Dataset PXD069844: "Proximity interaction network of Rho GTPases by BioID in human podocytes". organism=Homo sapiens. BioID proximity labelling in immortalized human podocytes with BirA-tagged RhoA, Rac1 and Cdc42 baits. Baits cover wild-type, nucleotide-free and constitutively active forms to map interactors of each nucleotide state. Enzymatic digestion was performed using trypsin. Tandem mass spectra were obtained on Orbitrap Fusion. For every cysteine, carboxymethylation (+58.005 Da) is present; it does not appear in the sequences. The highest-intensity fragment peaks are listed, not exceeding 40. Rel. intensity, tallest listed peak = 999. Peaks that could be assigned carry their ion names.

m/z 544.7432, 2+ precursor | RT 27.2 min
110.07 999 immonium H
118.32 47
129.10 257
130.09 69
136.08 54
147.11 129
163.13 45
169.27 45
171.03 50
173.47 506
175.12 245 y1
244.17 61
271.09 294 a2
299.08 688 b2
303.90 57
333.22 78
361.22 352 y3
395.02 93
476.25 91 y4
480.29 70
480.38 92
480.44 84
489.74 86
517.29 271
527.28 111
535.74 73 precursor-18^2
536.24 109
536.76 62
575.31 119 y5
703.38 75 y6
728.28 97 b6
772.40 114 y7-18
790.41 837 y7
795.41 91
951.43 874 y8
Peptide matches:
  HCSQVDSVR	almost certain
Modifications: only the fixed ones; Formula: C42H69N15O17S; Mass error: +0.2 ppm; Bonds covered: 7 of 8; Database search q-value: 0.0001; Source protein: Src substrate cortactin (CTTN, Q14247); Observed mass: 1087.472 Da; Order not fixed by the main ion series: S7-V8